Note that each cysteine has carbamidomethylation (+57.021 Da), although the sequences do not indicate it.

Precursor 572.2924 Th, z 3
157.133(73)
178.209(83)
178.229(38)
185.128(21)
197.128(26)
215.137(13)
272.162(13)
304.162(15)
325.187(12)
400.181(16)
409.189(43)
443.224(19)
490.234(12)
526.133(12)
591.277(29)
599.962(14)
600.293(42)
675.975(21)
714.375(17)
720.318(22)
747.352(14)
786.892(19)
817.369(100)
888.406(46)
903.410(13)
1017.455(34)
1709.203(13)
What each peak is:
- y2 +ER, 304.162
- y4 +GE, 490.234
- y5 +T, 591.277
- y6 +E, 720.318
- y7 +P, 817.369
- y7 2+, 409.189
- y8 +A, 888.406
- y9 +E, 1017.455
- b2 +AL, 185.128
- b3 +S, 272.162
- y7-H2O 2+, 400.181
- b4-H2O, 325.187
- a2, 157.133
- internal K(+114.04)EA, 443.224
ID: ALSALK(+114.04)EAPETGEER
Confidence: very high, 99%
Next best: none
Mods: a diglycine remnant of ubiquitin on K6; Theoretical neutral mass: 1713.8533 Da; Share of listed intensity explained: 59%; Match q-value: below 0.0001; Source protein: Nucleolar protein 9 (NOP9, Q86U38); Neutral mass: 1713.855 Da; Stretches of unproven order: A1-L2, A4-K6, G12-E13, E14-R15

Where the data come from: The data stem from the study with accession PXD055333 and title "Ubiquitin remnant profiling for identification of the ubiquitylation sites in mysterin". The analysed material came from Homo sapiens. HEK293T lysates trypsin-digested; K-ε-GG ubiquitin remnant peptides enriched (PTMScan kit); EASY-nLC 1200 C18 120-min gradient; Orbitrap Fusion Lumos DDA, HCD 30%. Recorded for this sample: strain: HEK293T; material: cells; genotype: mysterin ATPase mutant (K2426A/K2775A) overexpression; extract: K-ε-GG ubiquitin remnant peptide enrichment. Protease used: trypsin. The instrument was Orbitrap Fusion Lumos, and the fragmentation method was HCD.